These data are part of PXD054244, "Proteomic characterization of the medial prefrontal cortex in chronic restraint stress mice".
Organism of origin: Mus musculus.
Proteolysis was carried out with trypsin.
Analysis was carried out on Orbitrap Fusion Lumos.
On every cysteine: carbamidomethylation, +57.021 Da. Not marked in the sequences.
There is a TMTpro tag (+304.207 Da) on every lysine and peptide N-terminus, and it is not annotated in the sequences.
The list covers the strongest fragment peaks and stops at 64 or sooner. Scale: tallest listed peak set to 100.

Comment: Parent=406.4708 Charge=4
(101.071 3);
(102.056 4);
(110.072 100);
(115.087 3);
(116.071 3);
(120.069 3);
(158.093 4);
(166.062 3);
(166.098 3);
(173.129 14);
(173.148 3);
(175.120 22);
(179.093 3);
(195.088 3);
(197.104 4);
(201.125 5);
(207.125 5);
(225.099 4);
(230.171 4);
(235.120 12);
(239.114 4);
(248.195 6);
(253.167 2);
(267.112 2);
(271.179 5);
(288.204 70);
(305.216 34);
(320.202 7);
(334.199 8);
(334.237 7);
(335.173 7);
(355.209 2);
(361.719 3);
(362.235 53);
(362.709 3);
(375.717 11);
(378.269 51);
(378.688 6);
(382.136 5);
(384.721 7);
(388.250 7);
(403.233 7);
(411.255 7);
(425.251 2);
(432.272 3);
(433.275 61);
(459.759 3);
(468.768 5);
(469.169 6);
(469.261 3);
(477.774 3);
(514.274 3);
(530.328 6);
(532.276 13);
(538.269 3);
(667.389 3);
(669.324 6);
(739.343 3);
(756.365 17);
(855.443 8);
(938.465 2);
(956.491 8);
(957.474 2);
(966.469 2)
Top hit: GAPHTVSHEDIR [99%]
Modified residues: only the fixed ones | Formula: C63[13C]7H112N20[15N]2O22 | Monoisotopic mass: 1621.8497 Da | Precursor error: +2.7 ppm | Explained intensity: 81% | Bond coverage: 11 of 11
Fragment assignments: {"110.07": "H immonium", "288.20": "y2", "433.28": "b2", "362.24": "b1", "305.22": "whole tag", "175.12": "y1", "756.37": "y6", "173.13": "int(TV-CO)", "532.28": "y4", "235.12": "int(PH)", "375.72": "b5-H2O^2", "334.20": "b4^2", "956.49": "y8", "855.44": "y7", "334.24": "a1", "384.72": "b5^2", "403.23": "y3", "335.17": "y5^2", "378.69": "y6^2", "669.32": "y5", "530.33": "b3", "469.17": "int(SHED)", "271.18": "y2-NH3", "207.13": "int(PH-CO)", "468.77": "b7-H2O^2", "201.13": "int(TV)", "382.14": "int(HED)", "225.10": "int(SH)", "239.11": "int(HT)", "102.06": "E immonium", "197.10": "int(SH-CO)", "158.09": "y1-NH3", "739.34": "y6-NH3", "477.77": "b7^2", "667.39": "b4", "538.27": "y9-H2O^2", "514.27": "y4-H2O", "267.11": "int(HE)", "425.25": "b6-H2O^2", "938.47": "y8-H2O"}